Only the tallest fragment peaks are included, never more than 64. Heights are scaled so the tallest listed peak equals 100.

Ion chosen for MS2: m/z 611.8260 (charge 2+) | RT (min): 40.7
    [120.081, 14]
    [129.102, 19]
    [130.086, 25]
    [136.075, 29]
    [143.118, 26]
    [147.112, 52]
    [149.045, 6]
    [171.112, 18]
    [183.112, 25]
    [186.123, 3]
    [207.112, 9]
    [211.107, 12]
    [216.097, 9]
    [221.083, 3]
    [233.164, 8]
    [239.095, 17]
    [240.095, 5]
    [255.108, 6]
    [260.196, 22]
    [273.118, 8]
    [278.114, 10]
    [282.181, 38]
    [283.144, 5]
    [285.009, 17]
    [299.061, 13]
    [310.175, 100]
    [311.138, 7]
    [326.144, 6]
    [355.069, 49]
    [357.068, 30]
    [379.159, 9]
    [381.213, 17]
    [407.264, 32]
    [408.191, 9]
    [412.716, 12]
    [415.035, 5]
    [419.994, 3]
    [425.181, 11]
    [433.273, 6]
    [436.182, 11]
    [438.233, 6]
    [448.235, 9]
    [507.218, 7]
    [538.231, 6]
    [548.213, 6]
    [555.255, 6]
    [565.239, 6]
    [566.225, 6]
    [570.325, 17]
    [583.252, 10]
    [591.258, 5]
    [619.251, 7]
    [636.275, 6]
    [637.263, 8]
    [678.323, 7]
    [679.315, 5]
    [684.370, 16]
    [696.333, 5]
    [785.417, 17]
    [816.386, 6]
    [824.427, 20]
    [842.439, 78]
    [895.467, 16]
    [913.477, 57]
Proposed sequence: [-17.0265]-QVVAGTNYFIK
Est. probability: 0.99
PTMs: cyclisation to pyroglutamate on the N-terminus; Elemental formula: C58H87N13O16; Mass error: -1.6 ppm; Explained intensity: 73%; Cleavages seen: 9 of 10; Taxon: Homo sapiens; Residues whose order the peaks leave open: Q1-V2
Assigned peaks: 310.175 b3, 842.439 y7, 913.477 y8, 147.112 y1, 282.181 a3, 407.264 y3, 136.075 imm. Y, 143.118 int. VA-CO, 130.086 y1-NH3, 183.112 a2, 260.196 y2, 824.427 y7-H2O, 129.102 y1-H2O, 171.112 int. VA, 381.213 b4, 570.325 y4, 785.417 y6, 684.370 y5, 895.467 y8-H2O, 120.081 imm. F, 412.716 y7-H2O^2, 211.107 b2, 425.181 int. NYF, 436.182 int. GTNY, 278.114 int. NY, 379.159 int. TNY, 216.097 int. TN, 448.235 y8-H2O^2, 273.118 int. GTN, 311.138 int. YF, 255.108 int. GTN-H2O, 438.233 b5, 816.386 b8, 283.144 int. YF-CO

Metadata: Biological source: Homo sapiens. Conditions of this sample: run type: fraction series; strain: MHCC97H; material: cells; health: hepatocellular carcinoma; method: Q Exactive, data-dependent LC-MS/MS. Precursor fragmentation: HCD.